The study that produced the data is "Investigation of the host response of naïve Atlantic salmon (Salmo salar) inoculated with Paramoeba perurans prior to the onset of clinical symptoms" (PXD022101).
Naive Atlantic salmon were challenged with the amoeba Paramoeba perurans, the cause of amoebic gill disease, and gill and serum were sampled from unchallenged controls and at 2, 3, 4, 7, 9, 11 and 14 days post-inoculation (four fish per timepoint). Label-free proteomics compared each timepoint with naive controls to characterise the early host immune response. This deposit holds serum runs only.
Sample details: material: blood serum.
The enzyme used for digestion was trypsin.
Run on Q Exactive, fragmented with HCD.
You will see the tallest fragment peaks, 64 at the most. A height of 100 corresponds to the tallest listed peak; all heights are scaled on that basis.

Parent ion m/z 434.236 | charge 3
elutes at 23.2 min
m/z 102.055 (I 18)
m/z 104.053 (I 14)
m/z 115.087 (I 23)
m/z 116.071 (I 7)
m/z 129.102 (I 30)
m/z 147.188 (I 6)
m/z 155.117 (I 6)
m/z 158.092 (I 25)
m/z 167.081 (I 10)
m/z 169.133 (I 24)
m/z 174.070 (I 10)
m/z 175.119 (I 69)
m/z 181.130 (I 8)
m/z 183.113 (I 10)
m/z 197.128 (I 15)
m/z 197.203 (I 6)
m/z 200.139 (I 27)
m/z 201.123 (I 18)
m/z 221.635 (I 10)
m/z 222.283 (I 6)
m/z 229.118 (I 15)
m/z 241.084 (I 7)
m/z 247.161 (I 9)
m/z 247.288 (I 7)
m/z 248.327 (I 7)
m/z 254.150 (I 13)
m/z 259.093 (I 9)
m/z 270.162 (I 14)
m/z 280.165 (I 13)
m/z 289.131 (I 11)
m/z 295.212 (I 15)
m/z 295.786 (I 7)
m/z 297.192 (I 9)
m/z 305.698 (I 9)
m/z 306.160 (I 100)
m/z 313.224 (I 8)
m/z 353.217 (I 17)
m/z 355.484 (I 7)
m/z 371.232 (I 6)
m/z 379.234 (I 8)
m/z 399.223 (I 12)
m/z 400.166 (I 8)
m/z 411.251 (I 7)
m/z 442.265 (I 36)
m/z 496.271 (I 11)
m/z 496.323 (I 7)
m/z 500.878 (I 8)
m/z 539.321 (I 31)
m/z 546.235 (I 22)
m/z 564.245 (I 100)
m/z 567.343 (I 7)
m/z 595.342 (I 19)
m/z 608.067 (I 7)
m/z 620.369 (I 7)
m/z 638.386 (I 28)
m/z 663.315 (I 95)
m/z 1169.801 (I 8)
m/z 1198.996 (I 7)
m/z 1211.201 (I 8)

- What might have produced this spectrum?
  AKIEPVVEEMR (confidence 99%)

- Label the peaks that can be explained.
  102.055: imm E, 104.053: imm M, 158.092: y1-NH3, 169.133: int(PV-CO), 175.119: y1, 183.113: b2-NH3, 197.128: int(PV), 200.139: b2, 201.123: int(VE-CO), 221.635: b4^2, 229.118: int(VE), 241.084: int(EE-H2O), 259.093: int(EE), 270.162: b5^2, 289.131: y2-NH3, 295.212: b3-H2O, 306.160: y2, 313.224: b3, 442.265: b4, 539.321: b5, 546.235: y4-H2O, 564.245: y4, 638.386: b6, 663.315: y5

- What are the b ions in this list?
  b2, b3, b4, b5 and b6.

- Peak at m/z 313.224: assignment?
  The ion observed at m/z 313.224 is b3. It represents the first 3 residues (AKI), charge 1+.

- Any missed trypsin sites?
  1; cleavage was missed after K2.

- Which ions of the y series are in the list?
  y1, y2, y4 and y5.